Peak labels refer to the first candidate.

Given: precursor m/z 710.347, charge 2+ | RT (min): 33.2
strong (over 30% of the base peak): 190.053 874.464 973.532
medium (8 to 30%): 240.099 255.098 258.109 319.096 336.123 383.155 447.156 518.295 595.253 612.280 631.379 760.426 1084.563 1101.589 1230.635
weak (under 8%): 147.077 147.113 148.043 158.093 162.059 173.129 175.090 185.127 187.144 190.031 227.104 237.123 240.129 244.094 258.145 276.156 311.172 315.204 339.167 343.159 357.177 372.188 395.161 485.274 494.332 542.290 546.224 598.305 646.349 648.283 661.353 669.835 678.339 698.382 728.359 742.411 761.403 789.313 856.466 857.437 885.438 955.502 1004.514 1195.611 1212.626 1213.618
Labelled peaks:
147.113  y1
276.156  y2
518.295  y3
631.379  y4
760.426  y5
874.464  y6
973.532  y7
1101.589  y8
1230.635  y9
190.053  b1
319.096  b2
447.156  b3
546.224  b4
789.313  b6
258.145  y2-H2O
742.411  y5-H2O
857.437  y6-NH3
1084.563  y8-NH3
542.290  y8-H2O++
1212.626  y9-H2O
1213.618  y9-NH3
255.098  b2-CH4SO
383.155  b3-CH4SO
162.059  a1
240.099  internal EQ-H2O
244.094  internal NE
258.109  internal EQ
339.167  internal EQV-H2O
343.159  internal VNE
357.177  internal EQV
372.188  internal K(gg)E
485.274  internal ELK(gg)
Best hit: (ac)-M(ox)EQVNELK(gg)EK (confidence 99%)
Modified residues: acetylation on the N-terminus, oxidation on M1 and a diglycine remnant of ubiquitin on K8
Elemental formula: C58H98N16O23S
Monoisotopic mass: 1418.6711 Da
Explained intensity: 74%
Backbone bonds with an ion: 9 of 9
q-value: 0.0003
Protein match: Stress-induced-phosphoprotein 1 (STIP1, P31948)
Protein positions: 1-10
Neutral mass: 1418.679 Da
Order taken from the database: none

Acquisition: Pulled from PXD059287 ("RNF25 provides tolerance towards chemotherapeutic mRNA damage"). Material from Homo sapiens was analysed. The study asks how cells tolerate RNA damage caused by the chemotherapeutic nucleoside analogue azacytidine, and identifies RNF25 as a resistance factor and GCN1/GCN2 as mediators of the integrated stress response. Triple-SILAC-labelled HAP1 cells of different genotypes (control AAVS, RNF25, GCN1 or GCN2 knockout) were treated with cytidine or azacytidine for 4 hours. Labels were pooled, and ubiquitylome (diGly) and phosphoproteome enrichments were analysed. Sample conditions: strain: HAP1; material: cells; dose: 5 µM; time: 4 hours; extract: diGly (ubiquitin remnant) peptide enrichment. Protease: trypsin. Precursors were fragmented using HCD; instrument: Q Exactive Plus.